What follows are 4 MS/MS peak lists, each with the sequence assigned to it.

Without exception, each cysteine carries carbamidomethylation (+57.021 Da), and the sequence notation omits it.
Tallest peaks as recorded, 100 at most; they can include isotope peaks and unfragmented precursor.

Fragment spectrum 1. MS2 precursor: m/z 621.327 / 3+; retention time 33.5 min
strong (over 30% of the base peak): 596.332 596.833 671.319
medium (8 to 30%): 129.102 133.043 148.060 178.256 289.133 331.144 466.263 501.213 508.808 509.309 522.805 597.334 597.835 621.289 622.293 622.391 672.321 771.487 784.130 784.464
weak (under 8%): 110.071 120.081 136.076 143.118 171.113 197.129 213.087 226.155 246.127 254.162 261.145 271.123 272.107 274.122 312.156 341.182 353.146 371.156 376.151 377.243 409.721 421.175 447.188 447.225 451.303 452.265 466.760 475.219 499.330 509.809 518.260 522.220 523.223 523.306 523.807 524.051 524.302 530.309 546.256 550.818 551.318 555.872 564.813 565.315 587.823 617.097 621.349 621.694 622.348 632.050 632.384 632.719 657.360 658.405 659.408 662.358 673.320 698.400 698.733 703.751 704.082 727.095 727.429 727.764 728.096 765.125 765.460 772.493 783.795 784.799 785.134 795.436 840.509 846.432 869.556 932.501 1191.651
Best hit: GICKPDPRIYKLCLE (confidence 99%)
Fragment annotation: 133.043 = Imm-C(cam), 136.076 = Imm-Y, 143.118 = a2, 148.060 = y1, 171.113 = b2, 261.145 = y2, 331.144 = b3, 341.182 = int KPD, 421.175 = y3, 501.213 = int CKPD, 530.309 = int PRIY, 587.823 = y9-17^2, 596.332 = y9^2, 596.833 = y9^2 isotope, 597.334 = y9^2 2nd isotope, 597.835 = y9^2 3rd isotope, 658.405 = int PRIYK, 659.408 = int PRIYK isotope, 662.358 = y5, 671.319 = b6, 672.321 = b6 isotope, 673.320 = b6 2nd isotope, 771.487 = int PRIYKL, 772.493 = int PRIYKL isotope, 846.432 = y13^2, 1191.651 = y9

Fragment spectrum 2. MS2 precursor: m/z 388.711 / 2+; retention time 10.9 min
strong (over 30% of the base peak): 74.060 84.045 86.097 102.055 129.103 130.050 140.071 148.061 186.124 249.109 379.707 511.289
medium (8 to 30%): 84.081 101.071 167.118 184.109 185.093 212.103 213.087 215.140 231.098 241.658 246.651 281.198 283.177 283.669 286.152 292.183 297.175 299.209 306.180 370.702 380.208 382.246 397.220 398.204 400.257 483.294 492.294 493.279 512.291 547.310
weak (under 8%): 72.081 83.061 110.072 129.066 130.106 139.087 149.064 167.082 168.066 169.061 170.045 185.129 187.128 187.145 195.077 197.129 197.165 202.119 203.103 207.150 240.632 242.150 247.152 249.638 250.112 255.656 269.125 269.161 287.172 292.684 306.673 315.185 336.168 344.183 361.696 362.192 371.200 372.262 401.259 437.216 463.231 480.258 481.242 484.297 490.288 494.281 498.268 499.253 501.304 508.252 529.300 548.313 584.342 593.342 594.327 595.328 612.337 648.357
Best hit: QTGKLTE (confidence 99%)
Fragment annotation: 74.060 = Imm-T, 84.045 = Imm-E-18, 84.081 = Imm-K-17, 86.097 = Imm-L/I, 101.071 = a1, 102.055 = Imm-E, 130.050 = y1-18, 148.061 = y1, 149.064 = y1 isotope, 202.119 = a2, 212.103 = b2-18, 213.087 = b2-17, 231.098 = y2-18, 249.109 = y2, 250.112 = y2 isotope, 255.656 = b5-18^2, 269.125 = b3-18, 269.161 = int TGK-18, 287.172 = int TGK, 299.209 = int GKL, 306.180 = b6-18^2, 306.673 = b6-17^2, 315.185 = b6^2, 344.183 = y3-18, 362.192 = y3, 379.707 = parent-18^2, 380.208 = parent-18^2 isotope, 397.220 = b4-18, 398.204 = b4-17, 400.257 = int TGKL, 401.259 = int TGKL isotope, 490.288 = y4, 511.289 = b5-17, 512.291 = b5-17 isotope, 529.300 = y5-18, 547.310 = y5, 548.313 = y5 isotope, 612.337 = b6-17, 648.357 = y6

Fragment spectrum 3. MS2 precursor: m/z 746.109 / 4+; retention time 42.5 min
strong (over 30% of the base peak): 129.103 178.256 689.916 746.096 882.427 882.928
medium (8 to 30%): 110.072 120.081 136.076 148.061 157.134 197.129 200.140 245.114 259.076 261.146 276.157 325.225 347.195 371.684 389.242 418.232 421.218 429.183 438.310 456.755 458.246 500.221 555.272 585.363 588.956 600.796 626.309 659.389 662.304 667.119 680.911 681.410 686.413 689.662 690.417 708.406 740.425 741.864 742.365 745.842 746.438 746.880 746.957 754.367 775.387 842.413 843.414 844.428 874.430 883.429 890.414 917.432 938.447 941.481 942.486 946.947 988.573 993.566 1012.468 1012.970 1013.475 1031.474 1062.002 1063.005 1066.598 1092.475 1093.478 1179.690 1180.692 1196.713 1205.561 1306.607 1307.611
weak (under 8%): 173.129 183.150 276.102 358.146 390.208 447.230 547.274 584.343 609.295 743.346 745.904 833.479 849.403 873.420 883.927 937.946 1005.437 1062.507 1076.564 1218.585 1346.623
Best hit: QM[Oxidation]VAAKDVVMEPTMKTLSDDLDEAAKE (confidence 99%)
Fragment annotation: 148.061 = y1, 259.076 = b2-17, 276.102 = b2, 276.157 = y2, 347.195 = y3, 358.146 = b3-17, 371.684 = b7-18^2, 418.232 = y4, 421.218 = b8-18^2, 429.183 = b4-17, 458.246 = int PTMK, 500.221 = b5-17, 547.274 = y5, 600.796 = b11-18^2, 662.304 = y6, 742.365 = b7-18, 743.346 = b7-17, 775.387 = y7, 842.413 = b8-17, 843.414 = b8-17 isotope, 873.420 = y16-18^2, 882.427 = y16^2, 882.928 = y16^2 isotope, 883.429 = y16^2 2nd isotope, 883.927 = y16^2 3rd isotope, 890.414 = y8, 937.946 = y17-18^2, 938.447 = y17-18^2 isotope, 941.481 = b9-17, 942.486 = b9-17 isotope, 946.947 = y17^2, 1005.437 = y9, 1012.468 = y18^2, 1012.970 = y18^2 isotope, 1013.475 = y18^2 2nd isotope, 1062.002 = y19^2, 1062.507 = y19^2 isotope, 1063.005 = y19^2 2nd isotope, 1092.475 = y10, 1093.478 = y10 isotope, 1205.561 = y11, 1218.585 = b11, 1306.607 = y12, 1307.611 = y12 isotope

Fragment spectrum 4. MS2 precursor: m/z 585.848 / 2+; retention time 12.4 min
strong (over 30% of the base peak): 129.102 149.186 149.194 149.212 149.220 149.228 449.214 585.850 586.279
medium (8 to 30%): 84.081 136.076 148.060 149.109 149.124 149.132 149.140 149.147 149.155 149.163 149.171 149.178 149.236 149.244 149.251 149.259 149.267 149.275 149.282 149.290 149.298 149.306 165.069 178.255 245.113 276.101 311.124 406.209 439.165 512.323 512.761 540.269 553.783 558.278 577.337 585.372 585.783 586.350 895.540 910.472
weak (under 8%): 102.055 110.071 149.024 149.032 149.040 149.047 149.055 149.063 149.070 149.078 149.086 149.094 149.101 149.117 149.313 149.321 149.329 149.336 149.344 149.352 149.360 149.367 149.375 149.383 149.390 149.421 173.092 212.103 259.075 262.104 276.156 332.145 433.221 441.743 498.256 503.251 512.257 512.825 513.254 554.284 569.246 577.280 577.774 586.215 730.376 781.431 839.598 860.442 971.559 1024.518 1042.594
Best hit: KAKLKYYKE (confidence 90%)
Fragment annotation: 84.081 = Imm-K-17, 102.055 = Imm-E, 136.076 = Imm-Y, 148.060 = y1, 276.156 = y2, 512.323 = b8^2, 512.825 = b8^2 isotope, 577.337 = parent-17^2, 585.850 = parent^2, 586.350 = parent^2 isotope, 730.376 = y5, 895.540 = b7, 971.559 = y7, 1042.594 = y8

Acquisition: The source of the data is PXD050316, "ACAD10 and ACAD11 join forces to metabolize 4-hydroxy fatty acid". The sample material stems from Homo sapiens. HA/SBP-tagged ACAD10 affinity-purified from HepG2 lysate with anti-HA or streptavidin beads; S-Trap digestion with trypsin/LysC; nano-LC reversed-phase C18 gradient; Orbitrap Fusion Lumos DDA with HCD, Orbitrap MS1/MS2; Proteome Discoverer Sequest search. Experimental condition: material: cell lysate affinity pull-down; extract: anti-HA pull-down. How were the spectra acquired? On Orbitrap Fusion Lumos, using HCD.